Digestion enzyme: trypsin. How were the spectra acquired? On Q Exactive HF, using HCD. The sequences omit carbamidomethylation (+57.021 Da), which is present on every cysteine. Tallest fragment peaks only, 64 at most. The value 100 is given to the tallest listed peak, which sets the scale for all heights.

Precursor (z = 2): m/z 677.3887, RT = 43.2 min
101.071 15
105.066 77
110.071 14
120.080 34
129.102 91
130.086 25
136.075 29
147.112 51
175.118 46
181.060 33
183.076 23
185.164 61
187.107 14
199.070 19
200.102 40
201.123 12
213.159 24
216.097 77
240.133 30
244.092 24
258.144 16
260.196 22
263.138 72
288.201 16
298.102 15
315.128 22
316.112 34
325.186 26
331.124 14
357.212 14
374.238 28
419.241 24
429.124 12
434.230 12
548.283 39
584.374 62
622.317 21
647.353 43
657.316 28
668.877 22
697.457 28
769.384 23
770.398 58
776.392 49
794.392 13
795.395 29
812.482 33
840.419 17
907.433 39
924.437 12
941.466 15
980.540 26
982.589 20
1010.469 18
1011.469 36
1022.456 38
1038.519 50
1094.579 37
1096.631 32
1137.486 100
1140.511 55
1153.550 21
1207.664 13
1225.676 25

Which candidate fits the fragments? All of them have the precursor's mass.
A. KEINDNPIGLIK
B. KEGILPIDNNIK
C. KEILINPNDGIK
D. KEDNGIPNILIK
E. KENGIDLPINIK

KENGIDLPINIK, candidate E.

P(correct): 99%
Fragment assignments:
- 129.102: y1-H2O
- 584.374: y5
- 770.398: b7
- 147.112: y1
- 1094.579: b10
- 812.482: y7
- 1096.631: y10
- 240.133: b2-H2O
- 697.457: y6
- 374.238: y3
- 657.316: b6
- 980.540: b9
- 325.186: internal-PIN
- 1225.676: y11
- 130.086: y1-NH3
- 668.877: parent-NH3++
- 260.196: y2
- 982.589: y9
- 258.144: b2
- 357.212: y3-NH3
- 1207.664: b11
- 434.230: b8++